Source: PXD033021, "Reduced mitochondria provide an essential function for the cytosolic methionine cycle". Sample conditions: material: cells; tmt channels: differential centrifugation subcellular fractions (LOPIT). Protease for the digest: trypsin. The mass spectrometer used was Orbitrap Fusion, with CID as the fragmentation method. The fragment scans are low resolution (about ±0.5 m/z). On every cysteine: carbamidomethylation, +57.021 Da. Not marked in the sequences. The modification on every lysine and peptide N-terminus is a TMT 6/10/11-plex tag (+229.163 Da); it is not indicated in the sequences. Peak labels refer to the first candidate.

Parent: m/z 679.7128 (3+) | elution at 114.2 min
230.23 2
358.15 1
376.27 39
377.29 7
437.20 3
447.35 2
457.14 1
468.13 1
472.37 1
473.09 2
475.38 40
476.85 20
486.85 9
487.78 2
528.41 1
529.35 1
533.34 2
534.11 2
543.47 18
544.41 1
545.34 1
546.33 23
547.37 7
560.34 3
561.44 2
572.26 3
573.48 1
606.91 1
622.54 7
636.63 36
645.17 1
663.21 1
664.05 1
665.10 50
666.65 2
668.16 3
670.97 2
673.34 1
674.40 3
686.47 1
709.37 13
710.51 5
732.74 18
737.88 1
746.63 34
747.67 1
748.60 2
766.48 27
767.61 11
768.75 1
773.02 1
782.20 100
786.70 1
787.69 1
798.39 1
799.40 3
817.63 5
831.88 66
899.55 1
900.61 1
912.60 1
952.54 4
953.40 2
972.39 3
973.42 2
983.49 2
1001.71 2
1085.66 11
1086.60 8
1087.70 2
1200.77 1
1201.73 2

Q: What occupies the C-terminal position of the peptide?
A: Lysine, K.

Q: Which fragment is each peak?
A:
* 376.27 = y1
* 475.38 = y2
* 546.33 = y3
* 709.37 = y4
* 766.48 = y5
* 952.54 = y6
* 476.85 = y6(2+)
* 437.20 = b5(2+)
* 972.39 = b6
* 486.85 = b6(2+)
* 1085.66 = b7
* 543.47 = b7(2+)
* 636.63 = b8(2+)
* 665.10 = b9(2+)
* 746.63 = b10(2+)
* 782.20 = b11(2+)
* 831.88 = b12(2+)
* 377.29 = y1 isotope
* 547.37 = y3 isotope
* 710.51 = y4 isotope
* 767.61 = y5 isotope
* 953.40 = y6 isotope
* 973.42 = b6 isotope
* 1086.60 = b7 isotope

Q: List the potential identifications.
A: HVYEDVLWGYAVK, probability 99%

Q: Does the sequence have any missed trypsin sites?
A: Zero.